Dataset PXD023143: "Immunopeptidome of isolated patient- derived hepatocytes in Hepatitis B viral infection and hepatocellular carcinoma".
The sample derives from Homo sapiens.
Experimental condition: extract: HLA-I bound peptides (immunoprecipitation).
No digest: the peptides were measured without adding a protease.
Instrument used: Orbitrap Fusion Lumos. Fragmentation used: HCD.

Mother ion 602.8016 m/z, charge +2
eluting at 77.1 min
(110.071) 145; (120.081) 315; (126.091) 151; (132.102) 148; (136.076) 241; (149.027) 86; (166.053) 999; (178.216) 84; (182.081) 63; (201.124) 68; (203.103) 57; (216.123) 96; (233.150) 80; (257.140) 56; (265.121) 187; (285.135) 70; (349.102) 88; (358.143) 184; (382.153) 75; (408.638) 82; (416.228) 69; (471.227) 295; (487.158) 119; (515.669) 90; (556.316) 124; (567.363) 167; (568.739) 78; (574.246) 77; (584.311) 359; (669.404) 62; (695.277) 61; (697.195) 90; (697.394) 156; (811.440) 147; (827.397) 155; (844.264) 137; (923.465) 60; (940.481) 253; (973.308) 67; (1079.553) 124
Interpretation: IPMELINEVM[Oxidation], probability 99%
PTMs: oxidation on M10 | Elemental formula: C52H89N11O17S2 | Calculated monoisotopic mass: 1203.5879 Da | Precursor mass error: +0.6 ppm | Share of listed intensity explained: 47% | Bond coverage: 6 of 9 | From protein: Histone acetyltransferase KAT2B (KAT2B, Q92831) | Taxon: Homo sapiens
Labelled peaks:
166.053 y1
584.311 b5
471.227 b4
940.481 b8
265.121 y2
358.143 internal PME
697.394 b6
811.440 b7
556.316 a5
201.124 y2-CH4SO
669.404 a6